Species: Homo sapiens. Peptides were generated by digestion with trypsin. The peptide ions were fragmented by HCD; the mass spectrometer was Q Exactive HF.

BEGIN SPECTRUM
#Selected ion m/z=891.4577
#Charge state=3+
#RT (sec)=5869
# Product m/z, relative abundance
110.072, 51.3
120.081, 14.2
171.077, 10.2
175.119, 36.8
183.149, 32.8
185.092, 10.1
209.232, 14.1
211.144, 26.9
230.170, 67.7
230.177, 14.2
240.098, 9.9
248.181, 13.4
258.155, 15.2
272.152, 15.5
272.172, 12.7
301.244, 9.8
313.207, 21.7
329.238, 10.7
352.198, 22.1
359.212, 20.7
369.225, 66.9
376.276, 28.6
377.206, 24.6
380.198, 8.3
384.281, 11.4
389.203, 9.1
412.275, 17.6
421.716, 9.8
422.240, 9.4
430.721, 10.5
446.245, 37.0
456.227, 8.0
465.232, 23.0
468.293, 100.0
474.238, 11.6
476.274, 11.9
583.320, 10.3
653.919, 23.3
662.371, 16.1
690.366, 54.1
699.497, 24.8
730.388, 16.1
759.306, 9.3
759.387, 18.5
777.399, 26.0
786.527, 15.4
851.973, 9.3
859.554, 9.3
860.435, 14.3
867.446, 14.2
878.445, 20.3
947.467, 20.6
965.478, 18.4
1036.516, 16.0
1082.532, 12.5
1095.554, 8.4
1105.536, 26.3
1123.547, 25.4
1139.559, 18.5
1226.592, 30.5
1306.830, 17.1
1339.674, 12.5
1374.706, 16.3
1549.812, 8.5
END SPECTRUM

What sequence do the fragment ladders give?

Precursor at m/z 891.4577 and 3+, hence neutral mass 2671.351 Da.

With water plus a proton (19.018) as the starting point, the y ladder from the C-terminus reads:
y1 175.119: +156.101 = R
y2 272.172: +97.053 = P
y3 369.225: +97.053 = P
y4 468.293: +99.068 = V
y5 583.320: +115.027 = D
y6 730.388: +147.068 = F
y7 867.446: +137.058 = H
y9 1082.532: +215.086 = a gap (could be N + T, or Q + S, in either order)
y10 1139.559: +57.027 = G
y11 1226.592: +87.033 = S
y12 1339.674: +113.082 = L/I
y14 1549.812: +210.138 = a gap (could be L/I + P, in either order)
From the last y ion to the whole peptide (MH+): 1122.55 = residues left unassigned

b series from the N-terminal end, starting value H+ (1.007):
b1 359.212: +358.205 = E with the terminal +229.16
b2 446.245: +87.033 = S
b4 690.366: +244.121 = a gap (could be F + P, or L/I + M, in either order)
b5 777.399: +87.033 = S
b6 878.445: +101.046 = T
b7 965.478: +87.033 = S
b8 1036.516: +71.038 = A
b9 1123.547: +87.031 = S

What the steps support is [TMT6plex]-ES[244.121 Da]STSAS[210.138 Da]LSG[215.086 Da]HFDVPPR; they leave the rest open. I and L are not distinguished.

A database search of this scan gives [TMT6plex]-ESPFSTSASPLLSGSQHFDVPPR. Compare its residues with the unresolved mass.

The gap of 244.121 is PF, calculated 244.121.
The gap of 210.138 is PL, calculated 210.137.
The gap of 215.086 is SQ, calculated 215.091.
Peptide mass: 2671.344 Da (calculated).

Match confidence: 99%
Ion assignments: y1 = 175.119, y2 = 272.172, y3 = 369.225, y4 = 468.293, y5 = 583.320, y6 = 730.388, y7 = 867.446, y9 = 1082.532, y10 = 1139.559, y11 = 1226.592, y12 = 1339.674, y14 = 1549.812, b1 = 359.212, b2 = 446.245, b4 = 690.366, b5 = 777.399, b6 = 878.445, b7 = 965.478, b8 = 1036.516, b9 = 1123.547, y3-NH3 = 352.198, b5-H2O = 759.387, b6-H2O = 860.435, b7-H2O = 947.467, b9-H2O = 1105.536, a4 = 662.371, a9 = 1095.554, internal PL-CO = 183.149, internal SP = 185.092, internal PL = 211.144, imm(H) = 110.072, imm(F) = 120.081, intact tag = 230.170